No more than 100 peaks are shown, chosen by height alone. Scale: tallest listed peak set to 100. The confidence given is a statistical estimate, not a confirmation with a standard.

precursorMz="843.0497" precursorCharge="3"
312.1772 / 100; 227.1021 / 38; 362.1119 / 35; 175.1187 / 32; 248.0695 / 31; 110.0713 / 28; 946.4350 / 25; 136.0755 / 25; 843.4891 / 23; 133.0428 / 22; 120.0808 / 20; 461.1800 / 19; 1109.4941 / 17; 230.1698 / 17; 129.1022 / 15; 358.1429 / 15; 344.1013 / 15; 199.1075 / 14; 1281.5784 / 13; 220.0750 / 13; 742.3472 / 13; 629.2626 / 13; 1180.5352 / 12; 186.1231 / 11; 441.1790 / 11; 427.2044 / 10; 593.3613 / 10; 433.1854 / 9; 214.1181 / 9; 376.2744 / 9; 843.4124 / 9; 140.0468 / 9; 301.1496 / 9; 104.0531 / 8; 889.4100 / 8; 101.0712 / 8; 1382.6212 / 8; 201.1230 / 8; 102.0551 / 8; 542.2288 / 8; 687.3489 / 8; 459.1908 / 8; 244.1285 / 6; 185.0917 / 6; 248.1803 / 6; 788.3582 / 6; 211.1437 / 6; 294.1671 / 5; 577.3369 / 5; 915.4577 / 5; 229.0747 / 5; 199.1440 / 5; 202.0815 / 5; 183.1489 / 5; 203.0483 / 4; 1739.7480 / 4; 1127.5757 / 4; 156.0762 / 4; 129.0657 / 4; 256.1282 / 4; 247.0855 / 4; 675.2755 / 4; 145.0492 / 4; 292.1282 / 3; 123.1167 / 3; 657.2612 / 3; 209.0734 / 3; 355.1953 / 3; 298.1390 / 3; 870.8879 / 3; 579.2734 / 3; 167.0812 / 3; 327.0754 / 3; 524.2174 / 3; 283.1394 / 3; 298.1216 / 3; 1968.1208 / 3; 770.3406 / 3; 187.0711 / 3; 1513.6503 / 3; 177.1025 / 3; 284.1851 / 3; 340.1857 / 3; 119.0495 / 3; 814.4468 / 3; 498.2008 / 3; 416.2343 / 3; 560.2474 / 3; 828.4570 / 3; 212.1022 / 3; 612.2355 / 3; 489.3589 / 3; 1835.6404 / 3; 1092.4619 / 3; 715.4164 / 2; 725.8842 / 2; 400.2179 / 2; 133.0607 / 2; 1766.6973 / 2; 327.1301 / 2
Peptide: C(cam)SNVVDLPEMTTAYGFLSDDHR
How sure: 99%
Could also be: none close
Formula: C107H163N29O38S2
Precursor error: +4.6 ppm
Cleavages seen: 18 of 21
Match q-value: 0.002
Protein match: Calx-beta domain-containing protein (NEMVEDRAFT_v1g107201, A7S789)
Residues: 771-792
Protein's organism: Nematostella vectensis
Measured neutral mass: 2526.127 Da
Annotated peaks:
312.1772	y2
227.1021	internal-PE
362.1119	b3
175.1187	y1
248.0695	b2
110.0713	imm. H
946.4350	y8
136.0755	imm. Y
133.0428	a1
120.0808	imm. F
461.1800	b4
1109.4941	y9
358.1429	internal-PEM
344.1013	b3-H2O
199.1075	internal-PE-CO
1281.5784	y11
220.0750	a2
742.3472	y6
629.2626	y5
1180.5352	y10
186.1231	internal-NV-CO
427.2044	y3
433.1854	a4
214.1181	internal-NV
301.1496	internal-SNV
104.0531	imm. M
889.4100	y7
1382.6212	y12
201.1230	internal-LS
102.0551	imm. E
542.2288	y4
459.1908	internal-PEMT
788.3582	b7
211.1437	internal-LP
294.1671	y2-H2O
199.1440	internal-VV
202.0815	internal-SN
183.1489	internal-LP-CO
675.2755	b6
292.1282	internal-AYG
657.2612	b6-H2O
524.2174	y4-H2O
283.1394	internal-SNV-H2O
770.3406	b7-H2O
340.1857	internal-LPE
560.2474	b5
612.2355	y5-NH3
1092.4619	y9-NH3
400.2179	internal-SNVV

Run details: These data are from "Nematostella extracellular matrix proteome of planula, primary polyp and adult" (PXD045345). Taxonomy: Nematostella vectensis. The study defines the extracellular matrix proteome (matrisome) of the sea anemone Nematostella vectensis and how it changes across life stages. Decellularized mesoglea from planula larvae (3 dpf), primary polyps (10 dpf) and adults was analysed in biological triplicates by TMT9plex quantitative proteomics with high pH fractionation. Sample details: material: decellularized mesoglea (extracellular matrix). The enzyme used for digestion was trypsin. Spectra were acquired on Q Exactive.